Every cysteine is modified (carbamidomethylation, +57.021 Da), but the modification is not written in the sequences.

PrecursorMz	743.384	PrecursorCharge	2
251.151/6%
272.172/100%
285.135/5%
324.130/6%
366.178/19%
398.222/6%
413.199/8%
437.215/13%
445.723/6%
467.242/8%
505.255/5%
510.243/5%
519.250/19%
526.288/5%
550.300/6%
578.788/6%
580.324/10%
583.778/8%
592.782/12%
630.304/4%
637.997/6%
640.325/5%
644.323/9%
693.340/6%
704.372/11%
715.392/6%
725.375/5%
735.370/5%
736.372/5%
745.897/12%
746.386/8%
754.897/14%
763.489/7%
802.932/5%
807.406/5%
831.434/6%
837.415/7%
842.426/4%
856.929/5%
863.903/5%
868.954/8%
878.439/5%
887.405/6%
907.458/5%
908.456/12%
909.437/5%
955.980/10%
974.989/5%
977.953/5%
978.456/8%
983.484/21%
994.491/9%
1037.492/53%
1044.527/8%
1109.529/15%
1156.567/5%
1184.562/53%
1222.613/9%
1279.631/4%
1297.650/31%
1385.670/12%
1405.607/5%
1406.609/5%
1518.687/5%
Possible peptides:
1. KAGYTSAGTAEFLVA	leaning
Observed mass: 1484.753 Da
Marked peaks: b(10)-18(2+) (445.723), b(11)-18(2+) (510.243), b(11)(2+) (519.250), b(12)-18(2+) (583.778), b(12)(2+) (592.782), b(13)-18(2+) (640.325), b(8) (736.372), b(9) (837.415), b(10) (908.456), b(11) (1037.492), a(12) (1156.567), b(12) (1184.562), b(13)-18 (1279.631), b(13) (1297.650)

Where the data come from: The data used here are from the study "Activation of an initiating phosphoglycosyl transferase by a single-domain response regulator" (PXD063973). The sample was sourced from Myxococcus xanthus DK 1622. Sample details: strain: DK1622 background; material: cells. Enzymatic digestion was performed using trypsin. The spectra come from Orbitrap Exploris 480, and fragmentation was by HCD.